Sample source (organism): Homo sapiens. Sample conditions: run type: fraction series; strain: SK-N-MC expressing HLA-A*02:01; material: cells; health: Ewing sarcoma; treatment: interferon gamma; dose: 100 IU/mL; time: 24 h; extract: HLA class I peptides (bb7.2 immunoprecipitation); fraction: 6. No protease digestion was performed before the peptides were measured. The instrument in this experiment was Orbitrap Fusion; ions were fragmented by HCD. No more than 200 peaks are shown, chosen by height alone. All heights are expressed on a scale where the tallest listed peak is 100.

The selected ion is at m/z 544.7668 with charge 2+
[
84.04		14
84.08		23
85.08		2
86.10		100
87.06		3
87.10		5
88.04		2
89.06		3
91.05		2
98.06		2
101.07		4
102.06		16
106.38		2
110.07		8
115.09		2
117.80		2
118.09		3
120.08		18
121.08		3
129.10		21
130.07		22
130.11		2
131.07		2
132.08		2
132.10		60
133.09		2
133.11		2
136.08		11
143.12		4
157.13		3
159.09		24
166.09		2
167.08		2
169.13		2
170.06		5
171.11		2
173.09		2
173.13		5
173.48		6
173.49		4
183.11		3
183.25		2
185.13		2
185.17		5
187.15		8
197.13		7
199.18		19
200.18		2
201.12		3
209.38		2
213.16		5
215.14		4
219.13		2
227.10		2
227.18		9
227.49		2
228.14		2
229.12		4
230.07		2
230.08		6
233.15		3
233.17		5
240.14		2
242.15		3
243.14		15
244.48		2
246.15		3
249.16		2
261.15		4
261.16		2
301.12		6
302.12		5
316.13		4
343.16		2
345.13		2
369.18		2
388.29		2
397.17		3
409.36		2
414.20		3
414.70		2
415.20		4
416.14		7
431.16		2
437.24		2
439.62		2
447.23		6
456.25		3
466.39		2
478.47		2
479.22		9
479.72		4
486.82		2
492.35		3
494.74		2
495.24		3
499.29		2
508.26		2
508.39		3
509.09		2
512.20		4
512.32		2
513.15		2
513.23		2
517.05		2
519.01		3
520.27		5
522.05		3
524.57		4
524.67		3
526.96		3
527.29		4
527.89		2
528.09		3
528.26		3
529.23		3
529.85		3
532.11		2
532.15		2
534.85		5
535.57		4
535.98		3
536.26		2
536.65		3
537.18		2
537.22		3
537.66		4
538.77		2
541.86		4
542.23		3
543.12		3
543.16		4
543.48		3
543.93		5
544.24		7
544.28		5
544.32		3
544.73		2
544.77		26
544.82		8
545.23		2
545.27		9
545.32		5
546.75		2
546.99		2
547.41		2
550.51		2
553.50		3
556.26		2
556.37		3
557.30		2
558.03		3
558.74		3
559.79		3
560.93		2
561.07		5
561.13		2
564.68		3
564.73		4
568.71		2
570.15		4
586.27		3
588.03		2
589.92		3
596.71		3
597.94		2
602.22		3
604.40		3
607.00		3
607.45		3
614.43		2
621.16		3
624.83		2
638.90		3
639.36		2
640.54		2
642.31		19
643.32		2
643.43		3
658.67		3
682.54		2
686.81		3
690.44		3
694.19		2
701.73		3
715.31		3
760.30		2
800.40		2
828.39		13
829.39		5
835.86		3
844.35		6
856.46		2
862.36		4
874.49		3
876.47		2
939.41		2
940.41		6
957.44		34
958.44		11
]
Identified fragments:
m/z 132.10: y1 +L
m/z 261.15: y2 +E
m/z 447.23: y3 +W
m/z 862.36: y7
m/z 227.18: b2 +LI
m/z 456.25: b4 +ND
m/z 527.29: b5 +A
m/z 642.31: b6 +D
m/z 828.39: b7 +W
m/z 957.44: b8 +E
m/z 243.14: y2-H2O
m/z 844.35: y7-H2O
m/z 940.41: b8-NH3
m/z 199.18: a2
m/z 499.29: a5
m/z 800.40: a7
m/z 536.26: precursor-NH3²⁺
m/z 544.77: precursor²⁺
m/z 228.14: internal-IN
m/z 230.08: internal-ND
m/z 301.12: internal-NDA
m/z 302.12: internal-DW
m/z 316.13: internal-WE
m/z 343.16: internal-IND
m/z 414.20: internal-INDA
m/z 416.14: internal-NDAD
m/z 431.16: internal-DWE
m/z 84.04: imm. E-H2O
m/z 86.10: imm. L/I
m/z 87.06: imm. N
m/z 88.04: imm. D
m/z 102.06: imm. E
m/z 159.09: imm. W
m/z 87.10: imm. L/I 13C
m/z 133.11: y1 13C
m/z 200.18: a2 13C
m/z 545.27: precursor²⁺ 13C
m/z 643.32: b6 13C
m/z 829.39: b7 13C
m/z 958.44: b8 13C
Peptide call: LINDADWEL
P(correct): 99%
Chemical formula: C49H73N11O17; Calculated monoisotopic mass: 1087.5186 Da; Explained intensity: 46%; Bond coverage: 6 of 8; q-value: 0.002; Taxon: Homo sapiens; Stretches of unproven order: N3-D4